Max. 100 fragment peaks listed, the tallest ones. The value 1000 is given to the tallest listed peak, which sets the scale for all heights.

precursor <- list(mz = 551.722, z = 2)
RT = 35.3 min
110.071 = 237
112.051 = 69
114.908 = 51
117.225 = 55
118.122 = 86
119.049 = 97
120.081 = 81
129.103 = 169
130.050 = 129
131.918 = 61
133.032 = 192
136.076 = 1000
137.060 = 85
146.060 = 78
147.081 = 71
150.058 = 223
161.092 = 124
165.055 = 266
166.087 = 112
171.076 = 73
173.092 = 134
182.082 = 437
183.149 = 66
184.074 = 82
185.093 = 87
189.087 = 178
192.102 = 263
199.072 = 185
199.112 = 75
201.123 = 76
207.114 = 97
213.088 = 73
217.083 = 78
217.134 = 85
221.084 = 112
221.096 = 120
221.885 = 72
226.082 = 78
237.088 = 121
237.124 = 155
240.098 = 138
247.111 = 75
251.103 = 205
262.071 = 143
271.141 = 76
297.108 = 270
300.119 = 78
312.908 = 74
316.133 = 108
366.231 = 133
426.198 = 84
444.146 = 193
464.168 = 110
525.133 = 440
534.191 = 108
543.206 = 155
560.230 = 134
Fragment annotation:
imm. Y 136.076
y1 182.082
y2 297.108
y3 444.146
b2 189.087
y4 543.206
b5 560.230
a2 161.092
b3-H2O 300.119
b2-H2O 171.076
Suggested sequence: TSEQNVM[Oxidation]DY (very high)
Elemental formula: C44H67N11O20S
Monoisotopic mass: 1101.4285 Da
Intensity explained: 32%
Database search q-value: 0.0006
Organism: Homo sapiens
Precursor neutral mass: 1101.429 Da
Order not shown by the fragments: T1-S2, E3-N5

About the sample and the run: Species of origin: Homo sapiens. Experimental condition: material: primary tumor tissue (rectum); clinical group: rectum adenocarcinoma; extract: HLA class I peptides (W6/32 immunoprecipitation). The workflow contained no protease digestion step. Measurements were performed with Orbitrap Ascend as the instrument.